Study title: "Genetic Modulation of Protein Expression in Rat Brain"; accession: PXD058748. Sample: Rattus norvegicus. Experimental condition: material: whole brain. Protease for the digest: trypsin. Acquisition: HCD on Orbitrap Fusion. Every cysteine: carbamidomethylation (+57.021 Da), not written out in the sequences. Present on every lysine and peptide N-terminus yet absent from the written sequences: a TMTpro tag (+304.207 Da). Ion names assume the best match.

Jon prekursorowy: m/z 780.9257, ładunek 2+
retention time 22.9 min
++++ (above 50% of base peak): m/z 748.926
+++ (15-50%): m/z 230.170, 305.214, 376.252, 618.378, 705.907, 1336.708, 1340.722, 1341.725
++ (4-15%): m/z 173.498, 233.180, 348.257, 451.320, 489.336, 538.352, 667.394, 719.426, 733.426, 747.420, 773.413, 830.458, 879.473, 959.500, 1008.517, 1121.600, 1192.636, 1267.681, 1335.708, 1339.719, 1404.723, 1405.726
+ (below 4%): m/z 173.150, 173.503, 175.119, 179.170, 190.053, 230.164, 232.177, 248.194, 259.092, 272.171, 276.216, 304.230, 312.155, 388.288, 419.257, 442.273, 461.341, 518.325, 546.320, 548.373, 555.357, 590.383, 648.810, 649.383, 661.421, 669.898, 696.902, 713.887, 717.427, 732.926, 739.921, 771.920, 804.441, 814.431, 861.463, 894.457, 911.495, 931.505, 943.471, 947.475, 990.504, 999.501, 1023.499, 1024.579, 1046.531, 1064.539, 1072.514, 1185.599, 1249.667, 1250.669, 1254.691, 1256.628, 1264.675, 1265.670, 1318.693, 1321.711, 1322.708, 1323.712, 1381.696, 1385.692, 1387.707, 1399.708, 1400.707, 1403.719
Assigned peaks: [(451.320, "y1"), (538.352, "y2"), (667.394, "y3"), (814.431, "y4"), (943.471, "y5"), (1072.514, "y6"), (1185.599, "y7"), (376.252, "b1"), (489.336, "b2"), (618.378, "b3"), (747.420, "b4"), (894.457, "b5"), (1023.499, "b6"), (649.383, "y3-H2O"), (879.473, "y5-CH4SO"), (1008.517, "y6-CH4SO"), (1121.600, "y7-CH4SO"), (830.458, "b5-CH4SO"), (959.500, "b6-CH4SO"), (1046.531, "b7-CH4SO"), (348.257, "a1"), (461.341, "a2"), (590.383, "a3"), (719.426, "a4"), (748.926, "precursor-CH4SO 2+"), (771.920, "precursor-H2O 2+"), (305.214, "intact tag")]
Peptide call: ALEEM(ox)ESK
Confidence: 99%
Mods: oxidation on M5
Theoretical neutral mass: 1559.8362 Da
Error: +0.4 ppm
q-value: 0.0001
Precursor neutral mass: 1559.837 Da